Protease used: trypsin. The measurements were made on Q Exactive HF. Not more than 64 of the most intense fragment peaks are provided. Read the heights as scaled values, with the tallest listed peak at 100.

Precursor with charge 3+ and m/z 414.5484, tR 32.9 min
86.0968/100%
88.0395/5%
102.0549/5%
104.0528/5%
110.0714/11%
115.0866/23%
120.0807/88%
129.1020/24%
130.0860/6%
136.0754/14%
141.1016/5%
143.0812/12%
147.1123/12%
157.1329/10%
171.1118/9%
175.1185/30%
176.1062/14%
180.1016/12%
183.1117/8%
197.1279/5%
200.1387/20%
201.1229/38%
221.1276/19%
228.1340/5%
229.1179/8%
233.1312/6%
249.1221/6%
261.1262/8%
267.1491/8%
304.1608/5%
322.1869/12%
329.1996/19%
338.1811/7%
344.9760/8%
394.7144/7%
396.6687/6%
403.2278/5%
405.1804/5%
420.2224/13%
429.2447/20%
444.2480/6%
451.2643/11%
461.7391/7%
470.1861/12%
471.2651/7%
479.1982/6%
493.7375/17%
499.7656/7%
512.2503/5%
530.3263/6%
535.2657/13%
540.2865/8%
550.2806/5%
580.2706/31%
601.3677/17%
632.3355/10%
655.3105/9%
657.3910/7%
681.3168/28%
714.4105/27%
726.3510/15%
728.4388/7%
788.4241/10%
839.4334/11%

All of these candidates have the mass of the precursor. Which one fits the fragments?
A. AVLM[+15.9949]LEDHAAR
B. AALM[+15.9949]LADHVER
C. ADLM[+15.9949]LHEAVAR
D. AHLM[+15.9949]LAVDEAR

Option B: AALM[+15.9949]LADHVER. The counts of b and y ions that match are 2 for A, 11 for B, 1 for C and 2 for D.

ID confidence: confident
Peak annotations: 86.0968: imm L/I, 88.0395: imm D, 102.0549: imm E, 104.0528: imm M, 110.0714: imm H, 115.0866: a2, 143.0812: b2, 175.1185: y1, 304.1608: y2, 403.2278: y3, 420.2224: y7^2, 461.7391: y8-64^2, 493.7375: y8^2, 540.2865: y4, 550.2806: y9^2, 655.3105: y5, 726.3510: y6, 839.4334: y7